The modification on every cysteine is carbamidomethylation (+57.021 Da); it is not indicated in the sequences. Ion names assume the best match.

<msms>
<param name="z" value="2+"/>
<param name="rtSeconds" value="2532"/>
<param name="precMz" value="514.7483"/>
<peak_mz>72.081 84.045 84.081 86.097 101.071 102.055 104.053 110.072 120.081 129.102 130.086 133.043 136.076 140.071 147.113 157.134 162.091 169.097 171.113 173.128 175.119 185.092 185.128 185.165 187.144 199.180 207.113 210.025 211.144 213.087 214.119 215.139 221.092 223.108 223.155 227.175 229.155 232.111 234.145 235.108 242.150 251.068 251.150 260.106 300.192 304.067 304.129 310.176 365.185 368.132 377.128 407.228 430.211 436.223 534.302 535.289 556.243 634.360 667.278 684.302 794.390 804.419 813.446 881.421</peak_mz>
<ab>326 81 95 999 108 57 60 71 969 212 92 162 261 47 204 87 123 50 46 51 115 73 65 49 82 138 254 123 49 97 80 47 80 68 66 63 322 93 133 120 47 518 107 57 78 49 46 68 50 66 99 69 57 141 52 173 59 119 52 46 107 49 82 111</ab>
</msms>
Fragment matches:
147.113  y1 +K
234.145  y2 +S
365.185  y3 +M
436.223  y4 +A
535.289  y5 +V
634.360  y6 +V
794.390  y7 +C
881.421  y8 +S
235.108  b2 +FS
129.102  y1-H2O
130.086  y1-NH3
377.128  b3-H2O
207.113  a2
430.211  internal-CVVA
72.081  imm(V)
84.081  imm(K-NH3)
104.053  imm(M)
120.081  imm(F)
133.043  imm(C(cam))
What it could be:
* FSCVVAMSK: near certain
Modified residues: only the fixed ones
Molecular formula: C44H73N11O13S2
Calculated mass: 1027.4831 Da
From protein: dihydrofolate reductase (PLOB_00031405, A0ABN8NWB1)
Residues: 7-15
Species: Porites lobata
Neutral mass: 1027.482 Da

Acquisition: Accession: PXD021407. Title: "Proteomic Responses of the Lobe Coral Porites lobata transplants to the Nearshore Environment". Species: Porites lobata. Experimental condition: material: coral fragment; extract: host S9 post-mitochondrial protein fraction, tryptic digest. The protein sample was treated with trypsin for digestion. Instrument used: Q Exactive. Fragmentation used: HCD.